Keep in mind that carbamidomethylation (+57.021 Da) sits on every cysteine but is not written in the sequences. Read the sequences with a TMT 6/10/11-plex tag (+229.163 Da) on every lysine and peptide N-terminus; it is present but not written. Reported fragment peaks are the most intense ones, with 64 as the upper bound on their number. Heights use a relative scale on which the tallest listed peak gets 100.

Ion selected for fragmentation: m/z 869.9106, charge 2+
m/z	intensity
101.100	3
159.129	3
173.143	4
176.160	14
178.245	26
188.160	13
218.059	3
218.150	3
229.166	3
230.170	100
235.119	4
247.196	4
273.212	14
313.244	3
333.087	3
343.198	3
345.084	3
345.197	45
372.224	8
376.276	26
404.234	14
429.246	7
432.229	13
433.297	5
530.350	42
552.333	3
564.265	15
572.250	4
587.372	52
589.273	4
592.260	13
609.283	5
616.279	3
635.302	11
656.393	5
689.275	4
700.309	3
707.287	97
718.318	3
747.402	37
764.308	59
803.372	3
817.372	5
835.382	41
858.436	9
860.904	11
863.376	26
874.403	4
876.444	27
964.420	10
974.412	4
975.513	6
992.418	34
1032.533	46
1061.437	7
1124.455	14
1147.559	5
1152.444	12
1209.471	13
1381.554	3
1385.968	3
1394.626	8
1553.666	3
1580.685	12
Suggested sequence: DSCDGVECGPGK
Match confidence: high, 99%
Also possible: nothing close
Intensity explained: 80%
Bond coverage: 11 of 11
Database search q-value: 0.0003
Protein's organism: Homo sapiens
Stretches of unproven order: none
Assignments:
internal CG 218.059
cleaved tag 230.170
internal CDG 333.087
b1 345.197
y1 376.276
a2 404.234
b2 432.229
y2 433.297
y3 530.350
a3 564.265
y4 587.372
b3 592.260
b4-H2O 689.275
b4 707.287
y5 747.402
b5 764.308
a6 835.382
y6-H2O 858.436
precursor-H2O^2 860.904
b6 863.376
y6 876.444
a7 964.420
b7-H2O 974.412
y7 975.513
b7 992.418
y8 1032.533
a8 1124.455
y9 1147.559
b8 1152.444
b9 1209.471
y11 1394.626

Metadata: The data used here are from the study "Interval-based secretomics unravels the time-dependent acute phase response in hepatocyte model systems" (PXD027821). Source species: Homo sapiens. Conditions of this sample: material: secretome (cell culture supernatant). The digest was prepared with trypsin. Mass spectrometer: Q Exactive.